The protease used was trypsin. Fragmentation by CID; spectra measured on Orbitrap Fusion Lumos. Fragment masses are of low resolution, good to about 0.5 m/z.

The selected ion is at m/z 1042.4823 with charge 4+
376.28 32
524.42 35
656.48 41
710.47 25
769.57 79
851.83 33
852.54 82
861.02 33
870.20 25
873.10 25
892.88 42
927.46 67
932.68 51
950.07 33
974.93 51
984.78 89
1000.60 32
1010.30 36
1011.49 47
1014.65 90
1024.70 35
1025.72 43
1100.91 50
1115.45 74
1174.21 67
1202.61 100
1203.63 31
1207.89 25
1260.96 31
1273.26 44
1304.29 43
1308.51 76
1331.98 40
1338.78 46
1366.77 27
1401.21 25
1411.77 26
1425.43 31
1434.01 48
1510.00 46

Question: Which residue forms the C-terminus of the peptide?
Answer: Arginine (R)

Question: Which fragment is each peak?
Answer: 524.42 y4 | 656.48 b5 | 710.47 y6 | 769.57 b6 | 927.46 y8 | 932.68 b7 | 1014.65 y9 | 1100.91 y21 2+ | 1174.21 b20 2+ | 1202.61 y11 | 1203.63 y11 isotope | 1207.89 y23 2+ | 1304.29 b22 2+ | 1308.51 y25 2+ | 1331.98 b36 3+ | 1366.77 b11 | 1401.21 y26 2+ | 1434.01 b25 2+ | 1510.00 y28 2+

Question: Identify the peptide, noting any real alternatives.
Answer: (+229.16)-VGQAALYGC(+57.02)GC(+57.02)WAENTGAHNPYSTAVSTSGC(+57.02)GEHLVR
ID confidence: 0.99
Not ruled out: none